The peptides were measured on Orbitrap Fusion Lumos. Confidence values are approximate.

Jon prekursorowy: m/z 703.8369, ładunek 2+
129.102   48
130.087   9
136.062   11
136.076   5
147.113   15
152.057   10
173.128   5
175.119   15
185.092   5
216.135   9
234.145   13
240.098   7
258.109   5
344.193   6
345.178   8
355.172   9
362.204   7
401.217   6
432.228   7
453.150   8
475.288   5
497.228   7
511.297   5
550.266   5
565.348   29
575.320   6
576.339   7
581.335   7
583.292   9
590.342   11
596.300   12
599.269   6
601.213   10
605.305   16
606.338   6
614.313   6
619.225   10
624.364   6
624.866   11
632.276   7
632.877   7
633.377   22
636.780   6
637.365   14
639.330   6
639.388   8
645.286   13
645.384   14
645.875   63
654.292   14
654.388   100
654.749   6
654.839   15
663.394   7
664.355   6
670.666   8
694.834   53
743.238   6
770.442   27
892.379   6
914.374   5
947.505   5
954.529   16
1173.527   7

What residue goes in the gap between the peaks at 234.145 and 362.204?
gap=128.059; residue=glutamine (Q); residue mass=128.059

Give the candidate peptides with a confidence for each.
ERS[Phospho]PSPPTIQSK - 98%

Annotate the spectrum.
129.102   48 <y1-H2O+>
130.087   9 <y1-NH3+>
136.062   11 <n/a>
136.076   5 <n/a>
147.113   15 <y1+>
152.057   10 <n/a>
173.128   5 <n/a>
175.119   15 <n/a>
185.092   5 <n/a>
216.135   9 <y2-H2O+>
234.145   13 <y2+>
240.098   7 <n/a>
258.109   5 <n/a>
344.193   6 <y3-H2O+>
345.178   8 <y3-NH3+>
355.172   9 <b3-H3PO4+>
362.204   7 <y3+>
401.217   6 <n/a>
432.228   7 <n/a>
453.150   8 <b3+>
475.288   5 <y4+>
497.228   7 <n/a>
511.297   5 <n/a>
550.266   5 <n/a>
565.348   29 <n/a>
575.320   6 <n/a>
576.339   7 <y5+>
581.335   7 <n/a>
583.292   9 <n/a>
590.342   11 <n/a>
596.300   12 <n/a>
599.269   6 <n/a>
601.213   10 <n/a>
605.305   16 <n/a>
606.338   6 <n/a>
614.313   6 <n/a>
619.225   10 <b5-H2O+>
624.364   6 <n/a>
624.866   11 <n/a>
632.276   7 <n/a>
632.877   7 <n/a>
633.377   22 <n/a>
636.780   6 <n/a>
637.365   14 <n/a>
639.330   6 <n/a>
639.388   8 <n/a>
645.286   13 <n/a>
645.384   14 <n/a>
645.875   63 <n/a>
654.292   14 <n/a>
654.388   100 <n/a>
654.749   6 <n/a>
654.839   15 <n/a>
663.394   7 <n/a>
664.355   6 <n/a>
670.666   8 <n/a>
694.834   53 <parent-H2O++>
743.238   6 <n/a>
770.442   27 <y7+>
892.379   6 <n/a>
914.374   5 <b8-H2O+>
947.505   5 <b9-H3PO4+>
954.529   16 <y9+>
1173.527   7 <b10+>

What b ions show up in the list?
b3 and b10.

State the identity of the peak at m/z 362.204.
The ion at m/z 362.204 is y3+, corresponding to the last 3 residues (QSK), charge 1+.

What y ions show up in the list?
y1, y2, y3, y4, y5, y7 and y9.